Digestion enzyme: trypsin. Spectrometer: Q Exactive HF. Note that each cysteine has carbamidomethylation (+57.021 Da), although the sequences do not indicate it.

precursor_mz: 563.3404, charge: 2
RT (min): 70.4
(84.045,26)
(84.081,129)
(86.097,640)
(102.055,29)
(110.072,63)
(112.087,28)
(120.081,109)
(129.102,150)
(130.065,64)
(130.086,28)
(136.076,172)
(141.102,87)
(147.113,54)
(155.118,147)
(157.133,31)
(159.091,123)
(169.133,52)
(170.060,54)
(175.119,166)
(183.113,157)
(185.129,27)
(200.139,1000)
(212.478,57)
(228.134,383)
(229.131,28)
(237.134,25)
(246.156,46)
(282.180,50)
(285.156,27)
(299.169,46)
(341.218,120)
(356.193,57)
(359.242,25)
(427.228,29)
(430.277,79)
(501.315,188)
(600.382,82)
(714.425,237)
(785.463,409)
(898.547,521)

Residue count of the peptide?
Number of residues: 11.

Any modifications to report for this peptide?
No, none.

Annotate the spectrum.
175.119 [y1 +R]; 246.156 [y2 +A]; 359.242 [y3 +I]; 430.277 [y4 +A]; 501.315 [y5 +A]; 600.382 [y6 +V]; 714.425 [y7 +N]; 785.463 [y8 +A]; 898.547 [y9 +L]; 228.134 [b2 +NI]; 341.218 [b3 +L]; 229.131 [y2-17]; 200.139 [a2]; 157.133 [int LA-28]; 185.129 [int LA]; 285.156 [int ANV]; 299.169 [int LAN]; 356.193 [int ANVA]; 86.097 [imm L/I]; 112.087 [imm R-17]

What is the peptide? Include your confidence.
NILANVAAIAR (confidence 99%)

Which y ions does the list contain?
y1, y2, y3, y4, y5, y6, y7, y8 and y9.